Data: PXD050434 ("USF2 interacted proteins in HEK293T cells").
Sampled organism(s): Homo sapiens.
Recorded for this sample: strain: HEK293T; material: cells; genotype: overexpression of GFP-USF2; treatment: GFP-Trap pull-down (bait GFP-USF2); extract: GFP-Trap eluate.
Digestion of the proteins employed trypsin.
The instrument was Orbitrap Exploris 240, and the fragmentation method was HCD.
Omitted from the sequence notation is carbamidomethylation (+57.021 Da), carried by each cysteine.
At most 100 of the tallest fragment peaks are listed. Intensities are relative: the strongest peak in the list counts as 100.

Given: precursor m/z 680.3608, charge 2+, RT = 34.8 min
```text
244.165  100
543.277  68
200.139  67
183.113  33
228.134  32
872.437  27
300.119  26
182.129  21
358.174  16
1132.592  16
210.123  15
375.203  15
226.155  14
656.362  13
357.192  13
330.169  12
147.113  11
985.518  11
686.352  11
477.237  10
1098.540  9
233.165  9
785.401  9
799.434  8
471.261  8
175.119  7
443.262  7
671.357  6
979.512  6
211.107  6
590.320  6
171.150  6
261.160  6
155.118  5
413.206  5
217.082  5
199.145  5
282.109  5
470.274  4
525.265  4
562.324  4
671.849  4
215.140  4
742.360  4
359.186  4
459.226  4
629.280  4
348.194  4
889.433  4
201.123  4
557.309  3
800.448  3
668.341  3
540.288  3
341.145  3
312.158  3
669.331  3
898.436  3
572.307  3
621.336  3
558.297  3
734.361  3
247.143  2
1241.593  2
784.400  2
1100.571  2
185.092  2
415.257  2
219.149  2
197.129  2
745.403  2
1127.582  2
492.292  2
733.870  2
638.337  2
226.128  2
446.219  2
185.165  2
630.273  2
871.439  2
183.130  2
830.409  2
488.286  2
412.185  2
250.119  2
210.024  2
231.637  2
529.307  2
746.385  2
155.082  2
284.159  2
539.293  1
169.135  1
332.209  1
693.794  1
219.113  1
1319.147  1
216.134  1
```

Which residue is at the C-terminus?
K, lysine.

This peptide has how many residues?
Its length is 12 residues.

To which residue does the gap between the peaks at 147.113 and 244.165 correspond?
gap=97.052; residue=proline (P); residue mass=97.053

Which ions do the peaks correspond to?
y1+ +K = 147.113, y2+ +P = 244.165, y4+ +SD = 446.219, y5+ +P = 543.277, y6+ +I = 656.362, y7+ +E = 785.401, y8+ +S = 872.437, y9+ +L = 985.518, y10+ +F = 1132.592, b2+ +QV = 228.134, b3+ +F = 375.203, b4+ +L = 488.286, y2-H2O+ = 226.155, y5-H2O+ = 525.265, b2-H2O+ = 210.123, b2-NH3+ = 211.107, b3-H2O+ = 357.192, b3-NH3+ = 358.174, b4-H2O+ = 470.274, b4-NH3+ = 471.261, b5-H2O+ = 557.309, b5-NH3+ = 558.297, b6-H2O+ = 686.352, b7-H2O+ = 799.434, b10-H2O+ = 1098.540, a2+ = 200.139, p-H2O++ = 671.357, p-NH3++ = 671.849, internal-LS-H2O = 183.113, internal-PS = 185.092, internal-LS = 201.123, internal-SE = 217.082, internal-VF-CO = 219.149, internal-FL-CO = 233.165, internal-VF = 247.143, internal-FL = 261.160, internal-PSD-H2O = 282.109, internal-PSD = 300.119, internal-FLS = 348.194, internal-IPSD = 413.206, internal-FLSE = 477.237

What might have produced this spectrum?
QVFLSEIPSDPK - 99%